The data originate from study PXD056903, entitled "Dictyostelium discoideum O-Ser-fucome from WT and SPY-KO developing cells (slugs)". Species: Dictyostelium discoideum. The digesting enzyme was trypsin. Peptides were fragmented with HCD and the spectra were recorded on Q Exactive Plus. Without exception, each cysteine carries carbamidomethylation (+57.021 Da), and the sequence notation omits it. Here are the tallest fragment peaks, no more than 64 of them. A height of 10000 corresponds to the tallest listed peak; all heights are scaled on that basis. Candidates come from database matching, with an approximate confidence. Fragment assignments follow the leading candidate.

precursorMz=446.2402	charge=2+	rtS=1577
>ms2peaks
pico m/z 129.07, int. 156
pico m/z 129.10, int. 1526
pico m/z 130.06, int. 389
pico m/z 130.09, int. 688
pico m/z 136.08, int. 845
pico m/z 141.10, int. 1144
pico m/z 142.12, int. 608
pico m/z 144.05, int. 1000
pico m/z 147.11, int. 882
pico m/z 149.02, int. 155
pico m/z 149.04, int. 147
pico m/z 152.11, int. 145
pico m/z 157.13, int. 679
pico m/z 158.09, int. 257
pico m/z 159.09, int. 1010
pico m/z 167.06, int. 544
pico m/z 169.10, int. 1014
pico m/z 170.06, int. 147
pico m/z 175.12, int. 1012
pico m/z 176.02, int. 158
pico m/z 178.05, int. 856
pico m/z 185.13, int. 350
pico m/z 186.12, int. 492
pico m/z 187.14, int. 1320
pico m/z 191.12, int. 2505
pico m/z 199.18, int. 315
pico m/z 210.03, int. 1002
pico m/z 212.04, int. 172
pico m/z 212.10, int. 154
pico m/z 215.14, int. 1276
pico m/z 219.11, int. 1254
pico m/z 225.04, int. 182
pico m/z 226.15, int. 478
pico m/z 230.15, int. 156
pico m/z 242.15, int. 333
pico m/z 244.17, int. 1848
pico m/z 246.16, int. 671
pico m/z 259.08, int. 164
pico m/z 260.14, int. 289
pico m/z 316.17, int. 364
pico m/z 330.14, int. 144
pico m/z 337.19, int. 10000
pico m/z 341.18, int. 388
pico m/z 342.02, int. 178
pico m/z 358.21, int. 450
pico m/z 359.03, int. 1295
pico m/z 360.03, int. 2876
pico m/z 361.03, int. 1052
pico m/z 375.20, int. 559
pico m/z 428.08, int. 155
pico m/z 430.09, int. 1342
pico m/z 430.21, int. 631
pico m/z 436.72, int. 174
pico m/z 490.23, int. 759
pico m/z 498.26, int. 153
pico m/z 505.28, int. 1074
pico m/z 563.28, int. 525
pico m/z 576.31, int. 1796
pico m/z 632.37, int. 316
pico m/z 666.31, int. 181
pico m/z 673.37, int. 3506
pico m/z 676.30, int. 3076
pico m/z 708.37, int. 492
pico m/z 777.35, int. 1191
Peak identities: 129.10 is y1-H2O | 130.09 is y1-NH3 | 141.10 is internal AP-CO | 147.11 is y1 | 169.10 is internal AP | 191.12 is a2 | 212.10 is internal NP | 219.11 is b2 | 226.15 is y2-H2O | 244.17 is y2 | 316.17 is b3 | 337.19 is y6^2 | 341.18 is y3-NH3 | 358.21 is y3 | 430.21 is internal PAFN | 505.28 is y4 | 576.31 is y5 | 673.37 is y6
Peptide: FAPAFNPK
Confidence: 0.99
Formula: C44H62N10O10 | Mass error: +0.9 ppm | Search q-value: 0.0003 | Protein's organism: Dictyostelium discoideum | Measured neutral mass: 890.466 Da | Residues the ladder does not order: F1-A2
Looks chimeric with: ITWDEAR/2 at m/z 445.72, with 175.12 is y1 | 215.14 is b2 | 246.16 is y2 | 375.20 is y3 | 490.23 is y4 | 676.30 is y5 | 777.35 is y6